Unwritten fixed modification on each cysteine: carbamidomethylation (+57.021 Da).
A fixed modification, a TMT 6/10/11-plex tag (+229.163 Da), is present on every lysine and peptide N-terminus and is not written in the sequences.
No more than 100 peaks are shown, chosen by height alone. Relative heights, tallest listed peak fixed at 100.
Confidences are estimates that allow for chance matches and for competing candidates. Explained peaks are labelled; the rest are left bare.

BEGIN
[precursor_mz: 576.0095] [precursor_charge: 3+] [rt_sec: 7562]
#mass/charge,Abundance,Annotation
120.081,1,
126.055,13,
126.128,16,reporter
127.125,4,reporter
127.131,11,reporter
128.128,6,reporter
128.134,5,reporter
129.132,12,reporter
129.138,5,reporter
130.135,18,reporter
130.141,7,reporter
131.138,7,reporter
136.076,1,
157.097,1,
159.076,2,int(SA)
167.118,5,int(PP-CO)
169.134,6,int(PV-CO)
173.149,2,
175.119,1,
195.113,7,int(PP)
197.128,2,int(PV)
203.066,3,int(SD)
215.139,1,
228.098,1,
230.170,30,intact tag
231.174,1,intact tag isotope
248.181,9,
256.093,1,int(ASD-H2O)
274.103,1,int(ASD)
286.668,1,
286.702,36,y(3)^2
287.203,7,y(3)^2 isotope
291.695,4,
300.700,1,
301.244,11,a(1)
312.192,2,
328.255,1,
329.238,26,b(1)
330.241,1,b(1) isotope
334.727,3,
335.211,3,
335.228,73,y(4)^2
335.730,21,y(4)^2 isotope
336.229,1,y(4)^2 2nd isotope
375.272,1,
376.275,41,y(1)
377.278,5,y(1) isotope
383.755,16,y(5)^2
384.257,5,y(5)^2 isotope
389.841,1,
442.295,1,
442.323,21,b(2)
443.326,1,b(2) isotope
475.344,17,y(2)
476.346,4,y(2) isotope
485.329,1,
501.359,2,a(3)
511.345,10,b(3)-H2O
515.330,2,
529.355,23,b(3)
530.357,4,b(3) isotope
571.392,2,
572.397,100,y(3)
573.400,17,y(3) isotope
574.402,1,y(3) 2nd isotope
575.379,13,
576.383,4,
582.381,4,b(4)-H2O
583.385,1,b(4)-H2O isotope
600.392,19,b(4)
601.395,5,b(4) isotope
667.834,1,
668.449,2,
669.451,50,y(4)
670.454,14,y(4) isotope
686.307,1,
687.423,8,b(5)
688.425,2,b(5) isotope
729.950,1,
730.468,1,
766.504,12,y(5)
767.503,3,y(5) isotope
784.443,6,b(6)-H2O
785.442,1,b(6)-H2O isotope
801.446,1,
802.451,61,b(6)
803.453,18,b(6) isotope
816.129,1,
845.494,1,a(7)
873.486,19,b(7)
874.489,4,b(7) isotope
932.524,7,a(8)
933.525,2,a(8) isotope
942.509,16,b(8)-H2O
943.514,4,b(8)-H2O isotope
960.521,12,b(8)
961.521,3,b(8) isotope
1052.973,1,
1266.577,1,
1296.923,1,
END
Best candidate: VLSASDASPPPVK
Posterior probability: 0.99
Other candidates: nothing close
PTMs: only the fixed ones | Molecular formula: C72[13C]8H134N16[15N]2O23 | Share of listed intensity explained: 91% | Protein's organism: Homo sapiens | Peptide ends: one end was not made by the enzyme

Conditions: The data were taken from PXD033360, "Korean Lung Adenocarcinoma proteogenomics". This one is from Homo sapiens. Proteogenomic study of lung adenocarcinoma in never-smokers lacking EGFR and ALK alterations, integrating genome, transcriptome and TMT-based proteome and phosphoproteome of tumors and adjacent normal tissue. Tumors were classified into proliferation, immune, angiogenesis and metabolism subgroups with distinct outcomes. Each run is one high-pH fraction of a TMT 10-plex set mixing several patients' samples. The sample: material: lung tissue; clinical group: never-smoker lung adenocarcinoma without EGFR or ALK alteration; extract: tryptic peptides, high-pH reversed-phase fraction, global proteome; fraction: 4. The digestion used trypsin. Which instrument and fragmentation? Q Exactive and HCD.